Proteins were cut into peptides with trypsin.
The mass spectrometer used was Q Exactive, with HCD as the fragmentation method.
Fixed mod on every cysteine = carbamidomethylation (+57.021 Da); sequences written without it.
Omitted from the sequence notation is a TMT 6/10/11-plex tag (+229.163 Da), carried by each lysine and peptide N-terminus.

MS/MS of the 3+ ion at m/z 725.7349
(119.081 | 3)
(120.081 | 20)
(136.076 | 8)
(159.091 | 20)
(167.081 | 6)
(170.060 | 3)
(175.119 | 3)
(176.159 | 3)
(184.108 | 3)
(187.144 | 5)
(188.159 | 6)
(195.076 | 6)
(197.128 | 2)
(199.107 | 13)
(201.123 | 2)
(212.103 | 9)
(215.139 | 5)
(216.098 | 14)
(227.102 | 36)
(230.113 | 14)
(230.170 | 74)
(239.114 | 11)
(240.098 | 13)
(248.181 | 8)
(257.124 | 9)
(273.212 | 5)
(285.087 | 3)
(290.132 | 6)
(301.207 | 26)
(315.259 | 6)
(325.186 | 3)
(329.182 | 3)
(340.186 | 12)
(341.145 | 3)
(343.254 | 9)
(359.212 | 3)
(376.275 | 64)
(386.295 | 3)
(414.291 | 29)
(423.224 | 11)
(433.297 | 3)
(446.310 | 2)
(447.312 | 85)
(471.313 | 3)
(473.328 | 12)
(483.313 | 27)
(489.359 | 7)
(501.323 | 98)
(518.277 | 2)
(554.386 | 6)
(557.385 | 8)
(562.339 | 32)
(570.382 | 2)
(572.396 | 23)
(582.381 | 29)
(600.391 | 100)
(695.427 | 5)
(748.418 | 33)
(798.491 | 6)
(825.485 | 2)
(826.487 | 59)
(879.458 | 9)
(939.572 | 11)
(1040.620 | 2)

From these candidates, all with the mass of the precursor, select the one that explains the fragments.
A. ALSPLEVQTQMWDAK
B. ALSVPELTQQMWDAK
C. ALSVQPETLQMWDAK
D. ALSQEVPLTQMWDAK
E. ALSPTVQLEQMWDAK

B = ALSVPELTQQMWDAK.

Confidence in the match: 99%
Fragment ions:
- Imm-W, 159.091
- int. LT-CO, 187.144
- int. VP, 197.128
- int. PE-CO, 199.107
- int. LS, 201.123
- int. TQ-H2O, 212.103
- int. LT, 215.139
- int. PE, 227.102
- int. TQ, 230.113
- tag ion, 230.170
- int. QQ, 257.124
- a1, 273.212
- b1, 301.207
- int. PEL, 340.186
- y1, 376.275
- a2, 386.295
- b2, 414.291
- y2, 447.312
- a3, 473.328
- b3-H2O, 483.313
- b3, 501.323
- y3, 562.339
- a4, 572.396
- b4-H2O, 582.381
- b4, 600.391
- y4, 748.418
- a6, 798.491
- b6, 826.487
- y5, 879.458
- b7, 939.572
- b8, 1040.620